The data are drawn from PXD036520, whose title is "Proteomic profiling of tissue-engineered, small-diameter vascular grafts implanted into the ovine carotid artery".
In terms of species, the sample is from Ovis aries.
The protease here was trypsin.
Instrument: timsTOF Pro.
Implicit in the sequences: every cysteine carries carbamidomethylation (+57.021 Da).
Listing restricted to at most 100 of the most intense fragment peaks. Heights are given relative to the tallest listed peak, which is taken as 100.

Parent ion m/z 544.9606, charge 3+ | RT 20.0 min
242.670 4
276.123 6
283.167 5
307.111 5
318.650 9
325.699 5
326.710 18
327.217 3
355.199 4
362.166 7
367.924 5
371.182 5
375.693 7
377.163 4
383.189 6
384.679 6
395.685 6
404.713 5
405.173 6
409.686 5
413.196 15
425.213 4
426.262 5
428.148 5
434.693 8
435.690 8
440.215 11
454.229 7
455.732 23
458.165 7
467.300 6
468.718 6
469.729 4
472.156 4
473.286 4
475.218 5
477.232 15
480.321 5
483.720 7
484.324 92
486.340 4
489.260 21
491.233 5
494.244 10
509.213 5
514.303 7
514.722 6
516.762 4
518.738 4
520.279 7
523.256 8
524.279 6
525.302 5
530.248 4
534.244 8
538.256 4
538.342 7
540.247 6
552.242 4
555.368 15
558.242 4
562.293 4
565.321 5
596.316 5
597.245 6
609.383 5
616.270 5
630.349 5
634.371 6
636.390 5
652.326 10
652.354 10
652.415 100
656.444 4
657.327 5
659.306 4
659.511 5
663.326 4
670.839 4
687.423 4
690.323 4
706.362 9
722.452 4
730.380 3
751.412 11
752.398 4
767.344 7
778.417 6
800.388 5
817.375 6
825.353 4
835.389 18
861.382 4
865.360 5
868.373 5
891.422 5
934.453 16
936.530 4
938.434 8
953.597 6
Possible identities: {"(+43.01)-CKVHNEGLPAPIVR": "outside chance", "CK(+43.01)VHNEGLPAPIVR": "outside chance"}
The site of the modification is ambiguous.
Peak identities (first sequence): y4 = 484.324; y5 = 555.368; y6 = 652.415; y6^2 = 326.710; b7 = 868.373; b7^2 = 434.693; b8^2 = 491.233; y4-NH3 = 467.300; b3-H2O = 413.196; b4-NH3^2 = 276.123